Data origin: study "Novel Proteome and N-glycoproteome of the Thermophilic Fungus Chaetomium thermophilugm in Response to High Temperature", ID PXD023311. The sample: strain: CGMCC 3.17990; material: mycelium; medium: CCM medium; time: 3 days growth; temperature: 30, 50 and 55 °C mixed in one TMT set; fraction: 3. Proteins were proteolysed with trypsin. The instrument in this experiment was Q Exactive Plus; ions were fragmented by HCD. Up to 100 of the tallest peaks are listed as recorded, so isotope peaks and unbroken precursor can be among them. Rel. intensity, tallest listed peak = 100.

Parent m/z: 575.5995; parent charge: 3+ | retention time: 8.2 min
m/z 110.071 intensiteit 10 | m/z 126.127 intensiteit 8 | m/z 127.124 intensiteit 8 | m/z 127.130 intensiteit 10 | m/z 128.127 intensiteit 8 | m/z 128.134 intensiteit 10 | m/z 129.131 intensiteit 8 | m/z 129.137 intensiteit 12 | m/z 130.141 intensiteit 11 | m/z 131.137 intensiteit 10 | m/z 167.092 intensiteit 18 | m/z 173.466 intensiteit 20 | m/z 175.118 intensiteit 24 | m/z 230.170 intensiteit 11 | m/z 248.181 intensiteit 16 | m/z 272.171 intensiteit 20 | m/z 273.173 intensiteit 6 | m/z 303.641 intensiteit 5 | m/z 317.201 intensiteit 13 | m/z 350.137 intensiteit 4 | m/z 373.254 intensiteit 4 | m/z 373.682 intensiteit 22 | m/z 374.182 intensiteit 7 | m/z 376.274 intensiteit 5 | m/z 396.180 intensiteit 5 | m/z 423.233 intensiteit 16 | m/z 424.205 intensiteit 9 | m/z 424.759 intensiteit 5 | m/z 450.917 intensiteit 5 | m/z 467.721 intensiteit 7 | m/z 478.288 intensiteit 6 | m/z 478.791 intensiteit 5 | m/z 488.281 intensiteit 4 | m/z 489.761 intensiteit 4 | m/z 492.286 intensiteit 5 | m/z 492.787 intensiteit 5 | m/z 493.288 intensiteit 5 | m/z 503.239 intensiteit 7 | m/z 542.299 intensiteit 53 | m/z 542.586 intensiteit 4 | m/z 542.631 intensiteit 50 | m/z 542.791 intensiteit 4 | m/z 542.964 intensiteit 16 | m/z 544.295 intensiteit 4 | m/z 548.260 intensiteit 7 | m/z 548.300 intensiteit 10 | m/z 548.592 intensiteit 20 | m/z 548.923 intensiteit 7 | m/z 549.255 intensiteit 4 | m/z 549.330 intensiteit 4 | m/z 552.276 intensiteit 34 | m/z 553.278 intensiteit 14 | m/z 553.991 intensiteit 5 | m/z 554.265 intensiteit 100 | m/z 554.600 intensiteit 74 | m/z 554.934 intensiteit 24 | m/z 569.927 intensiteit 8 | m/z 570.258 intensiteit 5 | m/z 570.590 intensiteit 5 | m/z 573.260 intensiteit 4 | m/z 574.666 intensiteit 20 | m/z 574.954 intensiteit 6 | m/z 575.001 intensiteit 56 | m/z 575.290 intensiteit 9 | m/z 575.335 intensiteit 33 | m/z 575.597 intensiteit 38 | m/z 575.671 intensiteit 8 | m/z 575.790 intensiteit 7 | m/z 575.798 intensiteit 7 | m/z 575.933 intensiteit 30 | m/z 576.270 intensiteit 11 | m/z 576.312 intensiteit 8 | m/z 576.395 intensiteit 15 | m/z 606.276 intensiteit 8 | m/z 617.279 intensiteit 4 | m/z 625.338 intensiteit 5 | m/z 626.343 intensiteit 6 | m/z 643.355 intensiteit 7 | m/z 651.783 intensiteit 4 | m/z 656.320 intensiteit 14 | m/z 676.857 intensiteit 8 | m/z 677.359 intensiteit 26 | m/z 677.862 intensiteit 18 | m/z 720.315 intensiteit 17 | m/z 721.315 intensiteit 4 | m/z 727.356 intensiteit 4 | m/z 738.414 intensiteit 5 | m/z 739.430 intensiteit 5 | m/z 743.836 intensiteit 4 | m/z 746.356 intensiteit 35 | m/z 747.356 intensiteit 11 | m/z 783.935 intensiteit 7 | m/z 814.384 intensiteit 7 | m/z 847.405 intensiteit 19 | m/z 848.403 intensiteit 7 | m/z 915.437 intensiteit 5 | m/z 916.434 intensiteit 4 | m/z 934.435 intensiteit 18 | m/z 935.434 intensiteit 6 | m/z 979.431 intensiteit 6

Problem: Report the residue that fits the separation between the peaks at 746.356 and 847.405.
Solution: It works out to 101.049, which fits threonine (T) (residue mass 101.048).

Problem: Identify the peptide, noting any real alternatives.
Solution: [TMT6plex]-DM[Oxidation]GGNASTH[Carbamidomethyl]EFTR
Match confidence: 90%

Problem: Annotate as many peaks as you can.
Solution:
110.07	Imm-H
126.13	tag reporter
127.12	tag reporter
127.13	tag reporter
128.13	tag reporter
128.13	tag reporter
129.13	tag reporter
129.14	tag reporter
130.14	tag reporter
131.14	tag reporter
175.12	y1
230.17	intact tag
317.20	a1
373.68	y5 2+
374.18	y5 2+ iso1
423.23	y3
424.21	y6 2+
467.72	y7 2+
503.24	y8 2+
552.28	y4
553.28	y4 iso1
554.27	precursor-CH4SO 3+
554.60	precursor-CH4SO 3+ iso1
554.93	precursor-CH4SO 3+ iso2
569.93	precursor-NH3 3+
570.26	precursor-NH3 3+ iso1
570.59	precursor-NH3 3+ iso2
575.60	precursor 3+
606.28	b4
617.28	y11 2+
651.78	b10 2+
656.32	b5-CH4SO
720.32	b5
721.32	b5 iso1
727.36	b6-CH4SO
746.36	y5
747.36	y5 iso1
814.38	b7-CH4SO
847.41	y6
848.40	y6 iso1
915.44	b8-CH4SO
916.43	b8-CH4SO iso1
934.44	y7
935.43	y7 iso1
979.43	b8

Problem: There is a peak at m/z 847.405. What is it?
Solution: The ion y6 accounts for m/z 847.405: the last 6 residues (THEFTR), charge 1+.

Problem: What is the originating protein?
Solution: Isocitrate dehydrogenase [NAD] subunit 1, mitochondrial (CTHT_0055800, G0SC38, Chaetomium thermophilum), residues 371 to 383.